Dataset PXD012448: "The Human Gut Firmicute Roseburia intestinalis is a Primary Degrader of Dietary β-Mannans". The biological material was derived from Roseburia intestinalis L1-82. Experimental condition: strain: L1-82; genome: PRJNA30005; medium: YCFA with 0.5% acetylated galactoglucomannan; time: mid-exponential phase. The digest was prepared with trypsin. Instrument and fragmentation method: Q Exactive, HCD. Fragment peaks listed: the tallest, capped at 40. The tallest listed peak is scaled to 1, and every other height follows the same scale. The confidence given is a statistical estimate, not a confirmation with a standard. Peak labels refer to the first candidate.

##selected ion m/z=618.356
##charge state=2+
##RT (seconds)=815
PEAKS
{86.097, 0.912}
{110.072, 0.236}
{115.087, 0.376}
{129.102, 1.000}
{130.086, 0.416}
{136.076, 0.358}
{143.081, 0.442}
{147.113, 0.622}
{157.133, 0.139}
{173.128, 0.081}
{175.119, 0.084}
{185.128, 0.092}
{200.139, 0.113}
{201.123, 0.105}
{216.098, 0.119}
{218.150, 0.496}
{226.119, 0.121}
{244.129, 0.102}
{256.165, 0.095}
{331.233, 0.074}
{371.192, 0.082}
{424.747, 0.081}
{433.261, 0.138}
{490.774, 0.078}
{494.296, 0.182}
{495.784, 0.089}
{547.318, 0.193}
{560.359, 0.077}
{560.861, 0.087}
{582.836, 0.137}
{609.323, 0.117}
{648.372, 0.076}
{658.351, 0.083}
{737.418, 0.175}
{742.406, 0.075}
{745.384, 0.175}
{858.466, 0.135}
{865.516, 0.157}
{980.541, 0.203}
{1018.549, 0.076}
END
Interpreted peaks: 147.113 (y(1)), 218.150 (y(2)), 331.233 (y(3)), 494.296 (y(4)), 609.323 (y(5)), 737.418 (y(6)), 865.516 (y(7)), 433.261 (y(7) 2+), 980.541 (y(8)), 490.774 (y(8) 2+), 547.318 (y(9) 2+), 582.836 (y(10) 2+), 143.081 (b(2)), 256.165 (b(3)), 371.192 (b(4)), 742.406 (b(7)), 1018.549 (b(9)), 129.102 (y(1)-H2O), 130.086 (y(1)-NH3), 200.139 (y(2)-H2O), 201.123 (y(2)-NH3), 424.747 (y(7)-NH3 2+), 115.087 (a(2)), 157.133 (internal AL-CO), 185.128 (internal AL), 244.129 (internal DK), 86.097 (imm(L/I)), 136.076 (imm(Y))
Proposed peptide: AALDKKDYLAK
Est. probability: 0.99
Alternative assignments: n/a
Modifications: none
Formula: C56H94N14O17
Intensity explained: 84%
Cleavages seen: 10 of 10
From protein: Pyruvate:ferredoxin oxidoreductase (nifJ, C7GD83)
Organism: Roseburia intestinalis